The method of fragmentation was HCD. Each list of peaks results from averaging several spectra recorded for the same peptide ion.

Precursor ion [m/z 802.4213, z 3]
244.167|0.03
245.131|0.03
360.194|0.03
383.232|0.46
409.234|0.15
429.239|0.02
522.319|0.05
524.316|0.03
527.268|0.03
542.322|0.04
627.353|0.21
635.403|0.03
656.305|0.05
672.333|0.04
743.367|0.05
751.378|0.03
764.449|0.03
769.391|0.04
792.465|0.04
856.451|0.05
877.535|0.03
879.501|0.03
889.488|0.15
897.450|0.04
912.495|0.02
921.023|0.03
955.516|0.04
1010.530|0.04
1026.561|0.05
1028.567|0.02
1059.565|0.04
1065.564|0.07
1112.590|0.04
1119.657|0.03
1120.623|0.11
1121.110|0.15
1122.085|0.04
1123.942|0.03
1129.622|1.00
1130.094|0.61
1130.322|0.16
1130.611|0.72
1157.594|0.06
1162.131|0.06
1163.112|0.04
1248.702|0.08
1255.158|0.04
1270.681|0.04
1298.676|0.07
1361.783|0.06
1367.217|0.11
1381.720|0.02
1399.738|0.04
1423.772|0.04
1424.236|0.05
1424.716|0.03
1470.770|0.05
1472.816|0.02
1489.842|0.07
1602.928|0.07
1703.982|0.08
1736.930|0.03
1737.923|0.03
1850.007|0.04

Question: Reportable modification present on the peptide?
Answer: Yes. To report: oxidation on M1.

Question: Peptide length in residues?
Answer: 20 residues long.

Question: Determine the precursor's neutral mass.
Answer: Multiplying (m/z − 1.00728) by 3 gives a neutral mass of 2404.242 Da.

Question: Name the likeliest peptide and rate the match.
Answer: M(+15.99)TTNTHTLQIEEILELLPHR
Probability correct: 99%

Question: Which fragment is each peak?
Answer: y3 at 409.234, y4 at 522.319, y5 at 635.403, y6 at 764.449, y7 at 877.535, y15++ at 921.023, y17++ at 1028.567, y9 at 1119.657, y19-H2O++ at 1120.623, y19-NH3++ at 1121.110, y19++ at 1129.622, y10 at 1248.702, y11 at 1361.783, y12-NH3 at 1472.816, y12 at 1489.842, y13 at 1602.928, y14 at 1703.982

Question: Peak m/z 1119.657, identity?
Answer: The m/z 1119.657 peak is y9, meaning the last 9 residues (EILELLPHR), charge 1+.